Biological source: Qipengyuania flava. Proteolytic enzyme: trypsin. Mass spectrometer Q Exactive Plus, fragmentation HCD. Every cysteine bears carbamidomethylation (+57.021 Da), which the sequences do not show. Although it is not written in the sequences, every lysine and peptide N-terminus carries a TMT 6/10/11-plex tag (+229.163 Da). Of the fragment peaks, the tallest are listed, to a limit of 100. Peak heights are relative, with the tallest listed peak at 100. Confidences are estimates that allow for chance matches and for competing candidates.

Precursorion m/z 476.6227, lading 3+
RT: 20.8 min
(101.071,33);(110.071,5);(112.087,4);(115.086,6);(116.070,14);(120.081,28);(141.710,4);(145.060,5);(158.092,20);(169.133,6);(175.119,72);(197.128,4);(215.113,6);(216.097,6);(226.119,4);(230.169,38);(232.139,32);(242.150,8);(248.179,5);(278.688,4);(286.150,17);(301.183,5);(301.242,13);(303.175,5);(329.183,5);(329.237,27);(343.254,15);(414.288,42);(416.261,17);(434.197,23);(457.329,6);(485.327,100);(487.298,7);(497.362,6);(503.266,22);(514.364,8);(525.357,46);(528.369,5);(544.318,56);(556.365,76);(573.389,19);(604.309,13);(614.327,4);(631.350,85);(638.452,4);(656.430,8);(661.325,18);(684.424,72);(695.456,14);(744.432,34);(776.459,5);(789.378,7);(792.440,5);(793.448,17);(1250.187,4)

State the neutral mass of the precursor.
The expression (m/z − 1.00728) × 3 evaluates to 1426.846 Da.

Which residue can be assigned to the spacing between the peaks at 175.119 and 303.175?
The interval measures 128.056 and matches glutamine (Q), residue mass 128.059.

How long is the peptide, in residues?
Residues: 12.

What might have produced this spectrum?
LAAAQLSGALQR 99%

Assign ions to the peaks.
485.327 is b3, 631.350 is y6, 556.365 is b4, 684.424 is b5, 175.119 is y1, 544.318 is y5, 414.288 is b2, 230.169 is whole tag, 744.432 is y7, 101.071 is Imm-Q, 158.092 is y1-17, 286.150 is y2-17, 416.261 is y3, 343.254 is b1, 656.430 is a5, 242.150 is internal-QL, 487.298 is y4, 457.329 is a3, 216.097 is internal-SGA, 528.369 is a4, 303.175 is y2, 329.183 is internal-QLS, 145.060 is internal-SG, 112.087 is Imm-R-17, 614.327 is y6-17

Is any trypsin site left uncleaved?
No missed sites.

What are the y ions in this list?
y1, y2, y3, y4, y5, y6 and y7.

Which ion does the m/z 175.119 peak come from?
The ion y1 accounts for m/z 175.119: the last residue (R), charge 1+.